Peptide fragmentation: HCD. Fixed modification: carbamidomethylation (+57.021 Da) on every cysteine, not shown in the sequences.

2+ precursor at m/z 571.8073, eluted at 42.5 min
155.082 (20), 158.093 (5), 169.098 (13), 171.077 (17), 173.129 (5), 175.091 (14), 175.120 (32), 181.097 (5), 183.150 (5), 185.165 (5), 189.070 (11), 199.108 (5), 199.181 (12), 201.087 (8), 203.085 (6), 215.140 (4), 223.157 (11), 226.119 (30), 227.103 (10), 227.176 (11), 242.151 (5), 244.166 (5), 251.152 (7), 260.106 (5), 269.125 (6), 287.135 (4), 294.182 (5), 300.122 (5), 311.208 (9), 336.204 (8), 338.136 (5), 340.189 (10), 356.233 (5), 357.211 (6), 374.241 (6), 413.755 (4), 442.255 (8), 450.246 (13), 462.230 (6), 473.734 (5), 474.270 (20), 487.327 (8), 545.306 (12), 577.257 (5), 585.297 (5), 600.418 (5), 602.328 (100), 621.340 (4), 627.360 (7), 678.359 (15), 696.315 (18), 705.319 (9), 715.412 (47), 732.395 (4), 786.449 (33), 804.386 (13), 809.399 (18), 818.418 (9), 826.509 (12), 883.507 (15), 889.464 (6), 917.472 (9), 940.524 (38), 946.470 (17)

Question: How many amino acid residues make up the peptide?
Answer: Its length is 12 residues.

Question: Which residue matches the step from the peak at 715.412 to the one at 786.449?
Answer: The residue mass of alanine (A) is 71.037, which matches the gap of 71.037.

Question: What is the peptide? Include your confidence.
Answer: AMGPALGAGIER - 99%

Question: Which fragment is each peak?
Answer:
| m/z | ion |
|---|---|
| 602.328 | y6 |
| 715.412 | y7 |
| 940.524 | y10 |
| 786.449 | y8 |
| 175.120 | y1 |
| 226.119 | int GPA |
| 155.082 | int GP |
| 474.270 | y4 |
| 883.507 | y9 |
| 175.091 | a2 |
| 169.098 | int PA |
| 545.306 | y5 |
| 189.070 | int MG |
| 442.255 | y9²⁺ |
| 203.085 | b2 |
| 585.297 | y6-NH3 |
| 242.151 | int ALG |
| 260.106 | b3 |
| 158.093 | y1-NH3 |
| 287.135 | y2-NH3 |

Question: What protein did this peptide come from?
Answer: Heterogeneous nuclear ribonucleoprotein M (HNRNPM, P52272), residues 595 to 606.

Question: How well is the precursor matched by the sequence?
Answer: Against the calculated m/z of 571.8030, the error is +7.6 ppm.

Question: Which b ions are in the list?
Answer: b2 and b3.